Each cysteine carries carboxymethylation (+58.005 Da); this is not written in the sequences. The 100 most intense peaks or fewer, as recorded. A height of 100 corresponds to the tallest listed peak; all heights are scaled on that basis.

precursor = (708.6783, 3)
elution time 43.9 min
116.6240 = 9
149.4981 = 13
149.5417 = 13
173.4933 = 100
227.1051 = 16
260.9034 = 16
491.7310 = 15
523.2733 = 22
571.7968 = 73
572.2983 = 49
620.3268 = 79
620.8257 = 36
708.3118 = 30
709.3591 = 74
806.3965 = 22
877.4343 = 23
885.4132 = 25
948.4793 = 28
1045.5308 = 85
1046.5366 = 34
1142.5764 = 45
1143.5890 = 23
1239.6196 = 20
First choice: PEEEKGSQPPPAAESQSSLR
How sure: very likely, 90%
PTMs: none
Calculated mass: 2123.0131 Da
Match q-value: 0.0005
Protein: Band 4.1-like protein 2 (EPB41L2, O43491)
Residues: 41-60
Precursor neutral mass: 2123.013 Da
Marked peaks:
ion	m/z
y(7)	806.3965
y(8)	877.4343
y(9)	948.4793
y(10)	1045.5308
y(10) 2+	523.2733
y(11)	1142.5764
y(11) 2+	571.7968
y(12)	1239.6196
y(12) 2+	620.3268
b(2)	227.1051
b(8)	885.4132
b(9) 2+	491.7310
y(11) 2+ isotope	572.2983
y(12) 2+ isotope	620.8257
y(10) isotope	1046.5366
y(11) isotope	1143.5890

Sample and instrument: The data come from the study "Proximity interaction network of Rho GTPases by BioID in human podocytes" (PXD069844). Sample: Homo sapiens. Digested with trypsin. Spectra were acquired on Orbitrap Fusion.